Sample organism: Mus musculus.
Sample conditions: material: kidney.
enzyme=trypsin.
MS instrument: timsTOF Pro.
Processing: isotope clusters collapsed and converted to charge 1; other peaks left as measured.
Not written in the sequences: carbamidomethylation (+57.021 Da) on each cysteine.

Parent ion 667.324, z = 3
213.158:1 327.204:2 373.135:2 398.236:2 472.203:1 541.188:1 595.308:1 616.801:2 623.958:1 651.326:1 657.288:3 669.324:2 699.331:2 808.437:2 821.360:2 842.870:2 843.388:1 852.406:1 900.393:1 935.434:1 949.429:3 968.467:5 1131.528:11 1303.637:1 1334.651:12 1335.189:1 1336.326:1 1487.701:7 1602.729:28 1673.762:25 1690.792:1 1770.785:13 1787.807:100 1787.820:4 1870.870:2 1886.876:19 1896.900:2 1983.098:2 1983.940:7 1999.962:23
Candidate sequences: {"LVNADGEAVYCK(hib)FHYK": "good"}
PTMs: hydroxyisobutyrylation on K12; Chemical formula: C91H134N22O27S; Monoisotopic mass: 1998.9509 Da; Intensity explained: 83%; Bonds covered: 10 of 15; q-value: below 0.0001; From protein: Catalase (Cat, P24270); Position in protein: 222-237; Neutral mass: 1998.950 Da; Order taken from the database: G6-E7, A8-V9, K12-H14, Y15-K16
Peaks accounted for: 808.44 y5, 968.47 y6, 1131.53 y7, 651.33 y9++, 1487.70 y11, 1602.73 y12, 1673.76 y13, 1787.81 y14, 1886.88 y15, 213.16 b2, 327.20 b3, 398.24 b4, 699.33 b7, 1690.79 b14, 1770.79 y14-NH3, 935.43 y15-NH3++, 852.41 b9-NH3, 1999.96 parent, 373.14 ADGE internal